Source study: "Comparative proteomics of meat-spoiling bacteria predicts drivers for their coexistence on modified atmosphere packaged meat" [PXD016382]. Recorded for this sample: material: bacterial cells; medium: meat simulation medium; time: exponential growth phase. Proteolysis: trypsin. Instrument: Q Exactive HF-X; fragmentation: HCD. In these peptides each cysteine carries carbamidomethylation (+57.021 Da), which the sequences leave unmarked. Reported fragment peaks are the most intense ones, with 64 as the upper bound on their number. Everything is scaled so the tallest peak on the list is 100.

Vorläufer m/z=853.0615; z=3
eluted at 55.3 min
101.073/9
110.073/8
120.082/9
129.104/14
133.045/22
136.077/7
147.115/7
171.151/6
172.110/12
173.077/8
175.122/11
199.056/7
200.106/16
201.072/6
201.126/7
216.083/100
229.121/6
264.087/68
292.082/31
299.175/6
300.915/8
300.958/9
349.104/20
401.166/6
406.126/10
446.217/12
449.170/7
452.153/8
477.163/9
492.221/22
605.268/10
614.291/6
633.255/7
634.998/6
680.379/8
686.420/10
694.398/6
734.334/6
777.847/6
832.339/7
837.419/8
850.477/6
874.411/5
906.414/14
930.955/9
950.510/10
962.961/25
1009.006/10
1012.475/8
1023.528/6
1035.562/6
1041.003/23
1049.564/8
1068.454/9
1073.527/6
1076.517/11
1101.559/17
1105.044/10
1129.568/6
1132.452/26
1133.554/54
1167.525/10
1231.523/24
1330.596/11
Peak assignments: y1 +R 175.122, y6 832.339, y9 +GNE 1132.452, y10 +V 1231.523, y11 +V 1330.596, y12++ +H 734.334, y13++ +S 777.847, y16++ +SVA 906.414, y17++ +I 962.961, y19++ +GV 1041.003, y20++ +A 1076.517, y21++ +G 1105.044, y22++ +G 1133.554, b2 +CM 292.082, b3 +G 349.104, b4 +G 406.126, b5 +A 477.163, b7 +GV 633.255, b13++ 614.291, y9-CH4SO 1068.454, y10-CH4SO 1167.525, y17-CH4SO++ 930.955, y19-CH4SO++ 1009.006, a1 133.045, a2 264.087, a5 449.170, internal IS 201.126, imm H 110.073, imm Y 136.077
Peptide call: CMGGAGVISVASHVVGNEMSEM[+15.9949]YR - low, 50%; else CMGGAGVISVASHVVGNEM[+15.9949]SEMYR - low, 50%
Source protein: 4-hydroxy-tetrahydrodipicolinate synthase (dapA, A0AAW9JYF3); Location: 199-222; Organism: Carnobacterium maltaromaticum; Neutral mass: 2556.163 Da